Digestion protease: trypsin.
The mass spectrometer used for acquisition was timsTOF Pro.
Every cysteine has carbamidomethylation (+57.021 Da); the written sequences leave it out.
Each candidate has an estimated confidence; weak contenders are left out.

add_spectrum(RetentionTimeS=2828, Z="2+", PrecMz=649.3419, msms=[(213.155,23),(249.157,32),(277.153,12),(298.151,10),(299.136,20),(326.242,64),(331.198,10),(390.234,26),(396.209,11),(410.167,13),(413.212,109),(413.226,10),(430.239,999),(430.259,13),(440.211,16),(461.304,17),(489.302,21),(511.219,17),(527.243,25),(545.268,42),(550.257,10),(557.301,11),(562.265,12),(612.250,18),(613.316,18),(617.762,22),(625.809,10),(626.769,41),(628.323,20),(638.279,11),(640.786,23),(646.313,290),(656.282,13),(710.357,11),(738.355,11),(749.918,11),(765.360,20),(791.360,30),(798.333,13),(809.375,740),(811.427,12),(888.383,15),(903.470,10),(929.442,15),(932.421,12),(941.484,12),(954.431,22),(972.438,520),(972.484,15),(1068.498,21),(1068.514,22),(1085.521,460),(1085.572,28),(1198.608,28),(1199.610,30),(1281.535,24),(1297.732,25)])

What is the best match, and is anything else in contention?
VILYYTDPGTR
ID confidence: 99%

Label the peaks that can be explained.
430.24	y4
545.27	y5
646.31	y6
809.38	y7
972.44	y8
1085.52	y9
1198.61	y10
326.24	b3
489.30	b4
413.21	y4-NH3
791.36	y7-H2O
954.43	y8-H2O
1068.50	y9-NH3
249.16	int(LY-CO)
277.15	int(LY)
390.23	int(ILY)
1199.61	y10 isotope

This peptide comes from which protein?
Thrombospondin-like N-terminal domain-containing protein (A0A8C9XW70, Sander lucioperca), residues 165 to 175 (shared; other genes: 1).

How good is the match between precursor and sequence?
The calculated m/z is 649.3430, so the error is -1.7 ppm.

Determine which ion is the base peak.
Assignment for m/z 430.239: y4, i.e. the last 4 residues (PGTR), charge 1+.